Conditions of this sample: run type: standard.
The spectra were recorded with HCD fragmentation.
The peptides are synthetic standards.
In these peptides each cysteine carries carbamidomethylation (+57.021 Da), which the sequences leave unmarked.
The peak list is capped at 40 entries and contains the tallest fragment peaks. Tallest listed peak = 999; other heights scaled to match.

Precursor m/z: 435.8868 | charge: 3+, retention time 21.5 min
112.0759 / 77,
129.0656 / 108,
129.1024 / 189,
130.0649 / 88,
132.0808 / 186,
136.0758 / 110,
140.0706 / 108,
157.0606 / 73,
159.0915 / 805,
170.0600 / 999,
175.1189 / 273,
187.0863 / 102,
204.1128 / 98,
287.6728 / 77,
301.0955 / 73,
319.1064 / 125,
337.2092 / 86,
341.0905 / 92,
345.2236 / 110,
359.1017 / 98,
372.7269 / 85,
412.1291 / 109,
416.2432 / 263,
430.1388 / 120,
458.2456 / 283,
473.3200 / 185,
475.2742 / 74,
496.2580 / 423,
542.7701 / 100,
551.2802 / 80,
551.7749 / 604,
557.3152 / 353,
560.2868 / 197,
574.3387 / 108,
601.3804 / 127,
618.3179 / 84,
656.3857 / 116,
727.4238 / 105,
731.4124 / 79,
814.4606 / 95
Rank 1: WQCSAVVGRSR
Confidence: 99%
Chemical formula: C54H88N20O16S
Monoisotopic mass: 1304.6408 Da
Precursor mass error: -1.7 ppm
Cleavages seen: 8 of 10
Precursor neutral mass: 1304.639 Da
Order taken from the database: G8-S10
Labelled peaks: 159.0915 = immonium W | 175.1189 = y1 | 287.6728 = y5++ | 301.0955 = internal-CSA-H2O | 319.1064 = internal-CSA | 337.2092 = y6++ | 372.7269 = y7++ | 416.2432 = y8++ | 458.2456 = y4-NH3 | 475.2742 = y4 | 496.2580 = y9++ | 551.2802 = y10-H2O++ | 551.7749 = y10-NH3++ | 557.3152 = y5-NH3 | 560.2868 = y10++ | 574.3387 = y5 | 656.3857 = y6-NH3 | 727.4238 = y7-NH3